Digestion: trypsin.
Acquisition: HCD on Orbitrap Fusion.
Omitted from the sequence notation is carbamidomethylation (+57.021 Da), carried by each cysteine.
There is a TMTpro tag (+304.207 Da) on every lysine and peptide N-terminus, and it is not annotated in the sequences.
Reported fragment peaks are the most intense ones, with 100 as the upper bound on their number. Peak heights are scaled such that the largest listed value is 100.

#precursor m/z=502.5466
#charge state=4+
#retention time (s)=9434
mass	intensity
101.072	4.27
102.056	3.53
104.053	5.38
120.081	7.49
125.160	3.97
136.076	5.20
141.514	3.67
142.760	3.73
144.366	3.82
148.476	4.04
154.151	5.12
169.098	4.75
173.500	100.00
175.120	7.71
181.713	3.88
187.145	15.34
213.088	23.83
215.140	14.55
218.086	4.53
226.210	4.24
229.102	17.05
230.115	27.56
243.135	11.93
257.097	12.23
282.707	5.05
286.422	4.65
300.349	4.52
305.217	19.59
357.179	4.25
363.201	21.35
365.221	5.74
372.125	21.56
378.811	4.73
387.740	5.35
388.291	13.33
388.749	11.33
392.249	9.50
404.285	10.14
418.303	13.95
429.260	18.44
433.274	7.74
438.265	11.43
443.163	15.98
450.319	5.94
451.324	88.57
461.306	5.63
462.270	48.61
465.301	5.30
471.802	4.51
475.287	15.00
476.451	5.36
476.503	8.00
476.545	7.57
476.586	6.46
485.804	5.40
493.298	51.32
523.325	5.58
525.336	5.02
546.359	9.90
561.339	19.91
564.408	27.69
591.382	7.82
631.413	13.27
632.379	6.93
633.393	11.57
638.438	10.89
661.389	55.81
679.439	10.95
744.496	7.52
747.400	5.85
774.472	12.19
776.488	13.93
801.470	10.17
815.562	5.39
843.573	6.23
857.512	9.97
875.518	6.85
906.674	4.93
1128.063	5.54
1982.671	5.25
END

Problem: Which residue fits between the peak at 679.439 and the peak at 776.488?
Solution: Spacing 97.049 -> proline (P), residue mass 97.053.

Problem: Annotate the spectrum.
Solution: 451.324: y1+; 661.389: b4+; 493.298: b2+; 564.408: y2+; 305.217: intact tag; 475.287: b2-H2O+; 776.488: y4+; 774.472: b5+; 633.393: a4+; 388.749: y4++; 679.439: y3+; 857.512: b6-H2O+; 392.249: b1+; 875.518: b6+; 465.301: a2+; 282.707: y2++; 357.179: int LEN; 102.056: imm(E)

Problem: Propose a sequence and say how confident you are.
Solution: STPAITLENPDIK
Estimated confidence: 0.99

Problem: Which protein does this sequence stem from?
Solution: NADH-cytochrome b5 reductase 3 (Cyb5r3, Q9DCN2), residues 30 to 42.